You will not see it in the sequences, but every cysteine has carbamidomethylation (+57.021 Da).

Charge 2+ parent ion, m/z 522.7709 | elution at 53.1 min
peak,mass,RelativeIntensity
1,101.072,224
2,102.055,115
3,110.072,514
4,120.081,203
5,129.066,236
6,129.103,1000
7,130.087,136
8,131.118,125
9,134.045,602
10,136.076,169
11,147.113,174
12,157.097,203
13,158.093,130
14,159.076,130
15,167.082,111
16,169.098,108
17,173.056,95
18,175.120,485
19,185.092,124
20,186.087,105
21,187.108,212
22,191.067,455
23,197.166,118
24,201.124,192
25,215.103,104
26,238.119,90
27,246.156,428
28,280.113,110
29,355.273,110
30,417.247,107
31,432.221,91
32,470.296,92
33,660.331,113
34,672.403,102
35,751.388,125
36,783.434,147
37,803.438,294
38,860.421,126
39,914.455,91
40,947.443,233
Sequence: KLLDQGQAGD, 0.99
PTMs: none
Monoisotopic mass: 1043.5247 Da
Precursor mass error: +2.4 ppm
Matched intensity: 21%
Protein match: Elongation factor Tu (tuf1, Q79G84)
Protein positions: 266-275
Organism: Bordetella bronchiseptica
Cleavage: one end was not made by the enzyme
Residues the ladder does not order: K1-L3, Q5-Q7
Peak labels:
y1	134.045
y2	191.067
b3	355.273
b4	470.296
b7	783.434
y2-H2O	173.056
immonium Q	101.072

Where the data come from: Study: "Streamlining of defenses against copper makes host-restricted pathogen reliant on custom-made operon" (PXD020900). Species of origin: Bordetella bronchiseptica. Experimental condition: material: cells; medium: Stainer-Scholte medium. The enzyme used for digestion was trypsin. Spectra were acquired on Q Exactive.